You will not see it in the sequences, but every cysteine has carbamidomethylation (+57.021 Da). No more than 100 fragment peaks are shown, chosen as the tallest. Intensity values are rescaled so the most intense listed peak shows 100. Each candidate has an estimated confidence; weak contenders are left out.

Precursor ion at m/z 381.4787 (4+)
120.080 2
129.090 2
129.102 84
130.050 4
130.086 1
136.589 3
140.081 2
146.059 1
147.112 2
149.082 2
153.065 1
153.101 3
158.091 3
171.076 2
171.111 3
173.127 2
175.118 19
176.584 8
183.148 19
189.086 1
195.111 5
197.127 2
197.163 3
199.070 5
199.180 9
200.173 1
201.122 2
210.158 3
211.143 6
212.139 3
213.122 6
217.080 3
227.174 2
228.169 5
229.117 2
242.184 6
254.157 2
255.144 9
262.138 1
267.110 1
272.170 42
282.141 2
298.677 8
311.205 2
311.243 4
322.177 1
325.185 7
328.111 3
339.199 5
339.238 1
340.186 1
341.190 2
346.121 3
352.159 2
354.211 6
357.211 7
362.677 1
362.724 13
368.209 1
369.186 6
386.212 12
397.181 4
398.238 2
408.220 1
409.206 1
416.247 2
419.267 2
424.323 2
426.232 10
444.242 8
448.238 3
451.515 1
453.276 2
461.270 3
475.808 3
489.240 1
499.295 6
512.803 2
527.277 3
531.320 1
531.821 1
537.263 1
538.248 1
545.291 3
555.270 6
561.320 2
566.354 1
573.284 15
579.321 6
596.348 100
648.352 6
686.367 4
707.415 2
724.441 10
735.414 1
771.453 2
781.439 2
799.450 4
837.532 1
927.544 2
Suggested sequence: KVESELIKPINPR
Confidence: 99%
Next best: n/a
Modifications: none
Explained intensity: 65%
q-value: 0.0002
Source protein: Vitamin K-dependent protein S (PROS1, P07225)
Residues: 433-445
Taxon: Homo sapiens
Measured neutral mass: 1521.886 Da
Residues the ladder does not order: K1-V2
Fragment ions: 596.348 [y5], 272.170 [y2], 175.118 [y1], 573.284 [b5], 362.724 [y6++], 386.212 [y3], 724.441 [y6], 426.232 [b4-H2O], 199.180 [int. LI-CO], 255.144 [y2-NH3], 444.242 [b4], 298.677 [y5++], 325.185 [int. PIN], 357.211 [b3], 579.321 [y5-NH3], 242.184 [int. IK], 211.143 [b2-NH3], 555.270 [b5-H2O], 499.295 [y4], 369.186 [y3-NH3], 354.211 [y6-NH3++], 199.070 [int. ES-H2O], 339.199 [b3-H2O], 228.169 [b2], 686.367 [b6], 799.450 [b7], 475.808 [y8++], 158.091 [y1-NH3], 346.121 [int. ESE], 210.158 [b2-H2O], 545.291 [a5], 328.111 [int. ESE-H2O], 136.589 [y2++], 217.080 [int. ES], 512.803 [b9++], 707.415 [y6-NH3], 453.276 [int. KPIN], 927.544 [b8], 201.122 [int. VE-CO], 781.439 [b7-H2O], 419.267 [y7++], 229.117 [int. VE], 416.247 [a4], 227.174 [int. LI], 771.453 [a7], 339.238 [int. IKP], 200.173 [a2], 340.186 [b3-NH3], 531.821 [y9-NH3++], 189.086 [int. ES-CO], 531.320 [y9-H2O++], 837.532 [y7]

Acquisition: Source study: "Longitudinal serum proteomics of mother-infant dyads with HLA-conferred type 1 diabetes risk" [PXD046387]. Material from Homo sapiens was analysed. Enzyme used for proteolysis: trypsin. Run on Q Exactive HF, fragmented with HCD.